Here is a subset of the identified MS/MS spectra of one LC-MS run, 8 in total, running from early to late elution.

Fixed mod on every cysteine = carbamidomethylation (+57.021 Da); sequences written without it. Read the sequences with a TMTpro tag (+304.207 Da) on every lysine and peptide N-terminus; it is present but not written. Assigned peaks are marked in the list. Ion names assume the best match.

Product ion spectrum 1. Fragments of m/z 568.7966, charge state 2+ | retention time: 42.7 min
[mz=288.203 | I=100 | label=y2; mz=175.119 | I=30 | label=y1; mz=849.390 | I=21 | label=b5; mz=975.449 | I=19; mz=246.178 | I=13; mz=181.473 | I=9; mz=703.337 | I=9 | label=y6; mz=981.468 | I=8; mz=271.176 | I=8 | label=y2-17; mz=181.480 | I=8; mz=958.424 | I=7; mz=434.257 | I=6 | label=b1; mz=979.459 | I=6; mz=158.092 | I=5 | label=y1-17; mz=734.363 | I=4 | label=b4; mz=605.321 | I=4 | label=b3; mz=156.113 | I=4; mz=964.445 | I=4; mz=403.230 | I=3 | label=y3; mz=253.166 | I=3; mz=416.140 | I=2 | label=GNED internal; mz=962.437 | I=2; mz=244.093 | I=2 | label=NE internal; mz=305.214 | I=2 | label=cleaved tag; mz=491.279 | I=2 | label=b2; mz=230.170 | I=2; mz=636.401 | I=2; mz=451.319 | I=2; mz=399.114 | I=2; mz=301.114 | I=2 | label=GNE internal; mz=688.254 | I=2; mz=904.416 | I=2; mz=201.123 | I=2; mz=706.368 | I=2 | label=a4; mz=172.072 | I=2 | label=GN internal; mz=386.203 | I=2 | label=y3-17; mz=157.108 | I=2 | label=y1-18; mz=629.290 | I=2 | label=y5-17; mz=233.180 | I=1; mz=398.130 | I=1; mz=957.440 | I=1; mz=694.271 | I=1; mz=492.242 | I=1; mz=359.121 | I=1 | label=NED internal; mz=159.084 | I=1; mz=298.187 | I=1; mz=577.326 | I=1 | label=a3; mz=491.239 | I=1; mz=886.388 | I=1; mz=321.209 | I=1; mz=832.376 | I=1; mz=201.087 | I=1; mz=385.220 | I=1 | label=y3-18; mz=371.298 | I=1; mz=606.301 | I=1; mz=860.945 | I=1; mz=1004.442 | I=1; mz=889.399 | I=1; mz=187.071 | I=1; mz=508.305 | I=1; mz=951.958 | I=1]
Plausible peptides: {"EGNEDIR": "almost certain, 99%"}
Elemental formula: C40[13C]7H78N12[15N]2O18 | Intensity explained: 64% | Bond coverage: 6 of 6

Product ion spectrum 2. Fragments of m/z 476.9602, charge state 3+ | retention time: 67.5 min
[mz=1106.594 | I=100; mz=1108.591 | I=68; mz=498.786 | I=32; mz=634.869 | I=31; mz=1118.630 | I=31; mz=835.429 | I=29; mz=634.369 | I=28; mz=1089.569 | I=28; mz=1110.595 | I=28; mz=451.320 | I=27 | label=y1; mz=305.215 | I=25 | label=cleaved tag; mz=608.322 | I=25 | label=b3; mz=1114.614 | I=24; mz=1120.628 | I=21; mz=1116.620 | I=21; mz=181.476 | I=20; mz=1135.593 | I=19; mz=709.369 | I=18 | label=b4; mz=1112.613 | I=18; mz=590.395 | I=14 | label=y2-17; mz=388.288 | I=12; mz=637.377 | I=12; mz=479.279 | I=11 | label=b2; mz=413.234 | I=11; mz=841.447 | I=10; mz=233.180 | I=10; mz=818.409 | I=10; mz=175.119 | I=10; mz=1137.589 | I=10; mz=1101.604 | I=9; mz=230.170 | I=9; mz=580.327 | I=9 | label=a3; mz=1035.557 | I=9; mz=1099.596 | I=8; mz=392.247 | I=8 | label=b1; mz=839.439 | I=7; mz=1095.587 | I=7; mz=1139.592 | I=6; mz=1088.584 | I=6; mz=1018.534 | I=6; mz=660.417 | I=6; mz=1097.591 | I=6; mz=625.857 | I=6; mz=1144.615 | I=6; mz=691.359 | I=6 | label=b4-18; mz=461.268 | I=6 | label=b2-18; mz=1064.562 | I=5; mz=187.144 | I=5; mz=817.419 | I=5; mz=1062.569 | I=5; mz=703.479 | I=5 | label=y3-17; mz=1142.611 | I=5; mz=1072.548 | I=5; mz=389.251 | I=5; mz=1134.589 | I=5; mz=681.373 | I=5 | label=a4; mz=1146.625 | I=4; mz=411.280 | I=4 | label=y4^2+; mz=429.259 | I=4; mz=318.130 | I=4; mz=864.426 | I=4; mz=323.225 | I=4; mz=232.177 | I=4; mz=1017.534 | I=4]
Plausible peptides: {"SSETLRK": "highly likely, 90%"}
Elemental formula: C49[13C]14H111N13[15N]4O19 | Intensity explained: 18% | Bond coverage: 5 of 6

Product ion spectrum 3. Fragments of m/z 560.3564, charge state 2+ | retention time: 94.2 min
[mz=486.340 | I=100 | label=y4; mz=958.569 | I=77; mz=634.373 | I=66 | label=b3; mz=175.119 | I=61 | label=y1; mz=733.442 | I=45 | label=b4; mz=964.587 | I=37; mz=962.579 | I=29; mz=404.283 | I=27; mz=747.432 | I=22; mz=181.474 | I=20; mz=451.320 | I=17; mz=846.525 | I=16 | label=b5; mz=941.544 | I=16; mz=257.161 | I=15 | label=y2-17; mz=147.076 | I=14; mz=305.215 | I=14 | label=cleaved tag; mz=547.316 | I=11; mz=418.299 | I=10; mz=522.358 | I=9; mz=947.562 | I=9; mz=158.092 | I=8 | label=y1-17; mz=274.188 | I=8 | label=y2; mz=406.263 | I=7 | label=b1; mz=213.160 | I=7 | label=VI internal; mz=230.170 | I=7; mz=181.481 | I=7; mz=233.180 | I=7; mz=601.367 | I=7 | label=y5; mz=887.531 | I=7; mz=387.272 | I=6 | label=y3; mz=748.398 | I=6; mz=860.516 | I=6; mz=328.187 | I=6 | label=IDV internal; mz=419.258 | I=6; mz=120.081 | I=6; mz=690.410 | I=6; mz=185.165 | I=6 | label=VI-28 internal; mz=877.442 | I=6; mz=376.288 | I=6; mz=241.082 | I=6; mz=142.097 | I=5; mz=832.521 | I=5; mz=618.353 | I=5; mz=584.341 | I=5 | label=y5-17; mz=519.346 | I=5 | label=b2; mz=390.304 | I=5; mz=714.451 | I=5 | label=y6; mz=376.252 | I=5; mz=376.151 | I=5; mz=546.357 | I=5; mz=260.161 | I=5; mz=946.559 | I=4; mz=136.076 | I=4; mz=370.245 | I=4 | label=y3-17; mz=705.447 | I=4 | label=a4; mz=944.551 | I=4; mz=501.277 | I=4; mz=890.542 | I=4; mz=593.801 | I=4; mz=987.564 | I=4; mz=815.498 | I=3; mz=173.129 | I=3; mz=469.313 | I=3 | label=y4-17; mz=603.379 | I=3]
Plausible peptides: {"TIDVIVR": "almost certain, 99%"}
Elemental formula: C44[13C]7H91N11[15N]2O14 | Intensity explained: 47% | Bond coverage: 6 of 6 | Source protein: Microtubule-actin cross-linking factor 1, isoforms 1/2/3/4 (Macf1, Q9QXZ0) | Protein positions: 1158-1164

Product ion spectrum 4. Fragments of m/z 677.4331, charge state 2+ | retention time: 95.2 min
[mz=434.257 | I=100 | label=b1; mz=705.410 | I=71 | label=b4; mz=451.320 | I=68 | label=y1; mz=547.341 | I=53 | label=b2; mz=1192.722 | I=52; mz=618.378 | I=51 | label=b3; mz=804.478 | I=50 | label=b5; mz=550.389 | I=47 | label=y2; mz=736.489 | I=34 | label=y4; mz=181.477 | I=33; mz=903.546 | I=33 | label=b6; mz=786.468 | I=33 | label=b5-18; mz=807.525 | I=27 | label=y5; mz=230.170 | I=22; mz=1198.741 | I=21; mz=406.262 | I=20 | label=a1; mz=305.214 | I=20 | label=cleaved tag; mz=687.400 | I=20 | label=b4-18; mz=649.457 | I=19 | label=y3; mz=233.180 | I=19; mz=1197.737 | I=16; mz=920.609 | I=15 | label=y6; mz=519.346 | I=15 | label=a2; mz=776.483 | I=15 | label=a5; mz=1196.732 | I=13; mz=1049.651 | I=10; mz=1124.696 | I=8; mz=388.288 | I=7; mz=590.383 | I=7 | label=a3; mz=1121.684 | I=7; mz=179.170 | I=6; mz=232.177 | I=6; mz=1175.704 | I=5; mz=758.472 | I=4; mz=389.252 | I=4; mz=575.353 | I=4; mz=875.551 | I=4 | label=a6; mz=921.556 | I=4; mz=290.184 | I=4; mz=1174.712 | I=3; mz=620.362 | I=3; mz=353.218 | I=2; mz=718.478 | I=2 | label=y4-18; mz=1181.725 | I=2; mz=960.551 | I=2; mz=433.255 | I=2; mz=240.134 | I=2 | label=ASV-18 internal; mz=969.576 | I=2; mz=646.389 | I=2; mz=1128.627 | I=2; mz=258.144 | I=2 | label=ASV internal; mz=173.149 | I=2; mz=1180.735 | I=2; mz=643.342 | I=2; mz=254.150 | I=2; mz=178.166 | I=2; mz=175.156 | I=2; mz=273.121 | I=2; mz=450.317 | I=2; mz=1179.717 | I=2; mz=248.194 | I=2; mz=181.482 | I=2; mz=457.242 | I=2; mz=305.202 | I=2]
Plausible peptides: {"EIASVVK": "almost certain, 99%"}
Elemental formula: C49[13C]14H110N10[15N]4O17 | Intensity explained: 71% | Bond coverage: 6 of 6 | Source protein: Aspartate aminotransferase, mitochondrial (Got2, P05202) | Protein positions: 228-234

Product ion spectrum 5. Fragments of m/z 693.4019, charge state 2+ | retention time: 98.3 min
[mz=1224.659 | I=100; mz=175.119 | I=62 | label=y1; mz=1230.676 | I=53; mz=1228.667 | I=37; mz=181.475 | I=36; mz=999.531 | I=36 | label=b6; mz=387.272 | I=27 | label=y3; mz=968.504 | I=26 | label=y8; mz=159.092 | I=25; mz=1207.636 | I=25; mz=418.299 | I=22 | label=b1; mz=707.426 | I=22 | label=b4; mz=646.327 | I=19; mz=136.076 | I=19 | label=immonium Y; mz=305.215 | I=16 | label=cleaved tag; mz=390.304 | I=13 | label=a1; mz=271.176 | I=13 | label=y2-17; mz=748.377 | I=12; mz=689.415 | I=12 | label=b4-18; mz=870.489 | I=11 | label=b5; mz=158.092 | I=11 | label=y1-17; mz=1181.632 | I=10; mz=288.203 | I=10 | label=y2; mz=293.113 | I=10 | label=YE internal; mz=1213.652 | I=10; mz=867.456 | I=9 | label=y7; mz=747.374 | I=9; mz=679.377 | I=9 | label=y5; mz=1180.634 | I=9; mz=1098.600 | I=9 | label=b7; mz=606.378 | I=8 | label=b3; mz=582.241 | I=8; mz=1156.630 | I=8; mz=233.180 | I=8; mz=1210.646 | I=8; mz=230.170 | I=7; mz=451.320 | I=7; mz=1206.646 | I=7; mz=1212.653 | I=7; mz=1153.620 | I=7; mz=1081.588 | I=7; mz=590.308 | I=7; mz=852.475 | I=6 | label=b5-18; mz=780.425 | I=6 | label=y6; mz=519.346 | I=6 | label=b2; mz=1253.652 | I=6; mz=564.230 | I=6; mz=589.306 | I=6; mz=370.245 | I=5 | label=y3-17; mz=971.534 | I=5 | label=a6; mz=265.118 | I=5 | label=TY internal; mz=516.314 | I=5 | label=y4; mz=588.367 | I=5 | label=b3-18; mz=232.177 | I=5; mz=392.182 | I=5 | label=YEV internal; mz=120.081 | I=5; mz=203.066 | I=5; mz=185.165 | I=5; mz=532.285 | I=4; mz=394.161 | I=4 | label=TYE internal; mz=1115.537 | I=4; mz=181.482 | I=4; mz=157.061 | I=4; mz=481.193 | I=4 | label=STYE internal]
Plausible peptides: {"ITSTYEVIR": "almost certain, 99%"}
Elemental formula: C56[13C]7H105N13[15N]2O19 | Intensity explained: 46% | Bond coverage: 8 of 8 | Source protein: Protein piccolo (Pclo, Q9QYX7) | Protein positions: 3902-3910

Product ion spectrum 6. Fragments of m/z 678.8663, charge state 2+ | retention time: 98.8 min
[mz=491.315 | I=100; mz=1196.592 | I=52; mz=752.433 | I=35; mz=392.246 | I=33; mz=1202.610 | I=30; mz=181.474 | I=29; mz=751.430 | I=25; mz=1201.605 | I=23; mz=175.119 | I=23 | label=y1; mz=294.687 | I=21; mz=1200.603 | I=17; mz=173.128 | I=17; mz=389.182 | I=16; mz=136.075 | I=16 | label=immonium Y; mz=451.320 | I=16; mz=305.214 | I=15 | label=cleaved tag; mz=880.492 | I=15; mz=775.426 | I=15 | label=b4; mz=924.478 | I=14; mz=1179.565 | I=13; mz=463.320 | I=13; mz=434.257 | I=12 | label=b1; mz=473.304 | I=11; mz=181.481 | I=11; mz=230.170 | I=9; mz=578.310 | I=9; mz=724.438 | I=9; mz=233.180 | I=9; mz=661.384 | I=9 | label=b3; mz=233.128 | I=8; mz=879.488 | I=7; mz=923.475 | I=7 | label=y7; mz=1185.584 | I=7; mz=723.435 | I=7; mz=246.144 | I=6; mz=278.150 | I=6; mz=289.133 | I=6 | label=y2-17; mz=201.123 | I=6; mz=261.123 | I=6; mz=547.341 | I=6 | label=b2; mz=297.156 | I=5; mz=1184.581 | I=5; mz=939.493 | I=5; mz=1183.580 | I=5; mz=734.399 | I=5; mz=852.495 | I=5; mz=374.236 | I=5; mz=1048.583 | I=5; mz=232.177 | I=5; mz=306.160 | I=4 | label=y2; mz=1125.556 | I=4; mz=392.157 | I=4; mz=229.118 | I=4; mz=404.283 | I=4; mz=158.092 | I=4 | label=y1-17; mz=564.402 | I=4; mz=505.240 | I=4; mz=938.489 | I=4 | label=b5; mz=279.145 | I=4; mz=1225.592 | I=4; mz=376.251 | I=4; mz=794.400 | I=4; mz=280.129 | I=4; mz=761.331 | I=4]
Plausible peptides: {"ELNNYIMR": "highly likely, 90%"}
Elemental formula: C53[13C]7H98N14[15N]2O17S | Intensity explained: 15% | Bond coverage: 7 of 7

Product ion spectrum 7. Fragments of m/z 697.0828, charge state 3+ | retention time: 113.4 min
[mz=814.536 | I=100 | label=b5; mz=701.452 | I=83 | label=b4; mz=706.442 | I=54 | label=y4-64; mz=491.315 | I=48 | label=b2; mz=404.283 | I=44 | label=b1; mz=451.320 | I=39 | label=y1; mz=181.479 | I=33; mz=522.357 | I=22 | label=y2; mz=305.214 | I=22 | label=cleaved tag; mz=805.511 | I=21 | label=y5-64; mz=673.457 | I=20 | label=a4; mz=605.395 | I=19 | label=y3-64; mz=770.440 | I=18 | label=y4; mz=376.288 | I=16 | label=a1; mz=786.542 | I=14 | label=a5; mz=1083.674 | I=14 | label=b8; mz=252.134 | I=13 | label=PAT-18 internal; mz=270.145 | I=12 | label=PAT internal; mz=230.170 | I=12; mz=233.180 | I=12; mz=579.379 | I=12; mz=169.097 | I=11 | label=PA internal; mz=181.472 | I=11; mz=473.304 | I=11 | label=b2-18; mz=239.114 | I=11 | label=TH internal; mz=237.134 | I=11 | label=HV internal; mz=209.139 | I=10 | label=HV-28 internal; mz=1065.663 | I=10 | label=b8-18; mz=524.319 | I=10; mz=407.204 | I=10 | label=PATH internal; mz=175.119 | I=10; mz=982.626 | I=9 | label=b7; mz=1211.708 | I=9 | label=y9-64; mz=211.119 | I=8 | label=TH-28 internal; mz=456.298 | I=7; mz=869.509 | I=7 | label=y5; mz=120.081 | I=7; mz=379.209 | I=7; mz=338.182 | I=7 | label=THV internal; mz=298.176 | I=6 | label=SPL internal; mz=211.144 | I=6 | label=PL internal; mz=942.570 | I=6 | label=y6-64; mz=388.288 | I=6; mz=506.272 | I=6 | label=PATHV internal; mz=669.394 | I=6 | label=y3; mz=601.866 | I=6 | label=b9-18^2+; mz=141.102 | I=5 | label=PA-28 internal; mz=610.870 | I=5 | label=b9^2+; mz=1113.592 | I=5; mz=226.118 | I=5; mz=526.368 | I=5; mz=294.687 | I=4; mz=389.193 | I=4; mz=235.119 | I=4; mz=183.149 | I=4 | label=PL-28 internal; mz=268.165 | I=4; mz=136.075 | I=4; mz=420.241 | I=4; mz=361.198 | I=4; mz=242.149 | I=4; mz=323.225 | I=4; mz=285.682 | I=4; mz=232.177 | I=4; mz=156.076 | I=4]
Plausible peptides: {"VSPLLPATHVTM[Oxidation]AK": "almost certain, 99%"}
Elemental formula: C82[13C]14H163N19[15N]4O25S | Intensity explained: 79% | Bond coverage: 11 of 13 | Source protein: Isoleucine--tRNA ligase, mitochondrial (Iars2, Q8BIJ6) | Protein positions: 373-386

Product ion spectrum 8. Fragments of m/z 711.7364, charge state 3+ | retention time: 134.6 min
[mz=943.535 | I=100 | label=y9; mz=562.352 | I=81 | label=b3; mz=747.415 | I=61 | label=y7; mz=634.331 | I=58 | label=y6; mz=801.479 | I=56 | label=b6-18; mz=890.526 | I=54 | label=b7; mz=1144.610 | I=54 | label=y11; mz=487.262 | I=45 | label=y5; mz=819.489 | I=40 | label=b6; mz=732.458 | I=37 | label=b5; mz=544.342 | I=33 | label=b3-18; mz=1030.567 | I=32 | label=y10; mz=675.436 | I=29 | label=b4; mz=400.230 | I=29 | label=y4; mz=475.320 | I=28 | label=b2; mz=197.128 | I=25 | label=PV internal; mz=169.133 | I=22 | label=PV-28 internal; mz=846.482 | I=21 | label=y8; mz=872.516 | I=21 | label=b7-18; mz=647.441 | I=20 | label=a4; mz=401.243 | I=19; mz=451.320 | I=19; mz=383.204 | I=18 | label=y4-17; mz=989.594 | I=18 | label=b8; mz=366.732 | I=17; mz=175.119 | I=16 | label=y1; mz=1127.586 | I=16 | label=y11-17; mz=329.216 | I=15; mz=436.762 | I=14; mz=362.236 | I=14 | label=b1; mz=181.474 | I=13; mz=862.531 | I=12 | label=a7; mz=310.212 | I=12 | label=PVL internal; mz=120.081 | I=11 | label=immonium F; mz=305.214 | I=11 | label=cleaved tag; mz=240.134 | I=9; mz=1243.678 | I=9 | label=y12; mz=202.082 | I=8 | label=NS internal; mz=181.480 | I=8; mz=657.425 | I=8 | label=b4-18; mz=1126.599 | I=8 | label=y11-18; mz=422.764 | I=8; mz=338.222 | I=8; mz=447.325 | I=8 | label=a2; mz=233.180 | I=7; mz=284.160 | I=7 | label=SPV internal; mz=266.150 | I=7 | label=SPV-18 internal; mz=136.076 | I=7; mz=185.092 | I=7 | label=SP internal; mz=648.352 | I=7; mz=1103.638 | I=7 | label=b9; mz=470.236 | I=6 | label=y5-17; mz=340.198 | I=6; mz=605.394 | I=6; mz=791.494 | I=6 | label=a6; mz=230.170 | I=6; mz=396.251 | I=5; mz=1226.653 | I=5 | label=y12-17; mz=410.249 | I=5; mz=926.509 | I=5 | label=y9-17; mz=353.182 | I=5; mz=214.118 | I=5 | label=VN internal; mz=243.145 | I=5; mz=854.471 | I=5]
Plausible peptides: {"GLSLGSAVNSPVLFSPAGR": "almost certain, 99%"}
Elemental formula: C89[13C]7H158N24[15N]2O28 | Intensity explained: 85% | Bond coverage: 16 of 18 | Source protein: Nuclear pore complex protein Nup133 (Nup133, Q8R0G9) | Protein positions: 35-53

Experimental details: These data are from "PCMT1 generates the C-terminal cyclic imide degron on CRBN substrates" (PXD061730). Species in the dataset: Homo sapiens and Mus musculus. Urea lysis, reduction and alkylation, methanol-chloroform precipitation, Lys-C/trypsin digestion, TMTpro 16-plex labelling, high-pH reverse-phase fractionation into 20 pooled fractions, LC-MS/MS on an Orbitrap Eclipse. Conditions of this sample: run type: fraction series; material: hippocampus; tmt channels: wild type and Crbn knockout mice (4 each); fraction: 10. Digestion of the proteins employed trypsin. Fragmentation: HCD; instrument: Orbitrap Eclipse.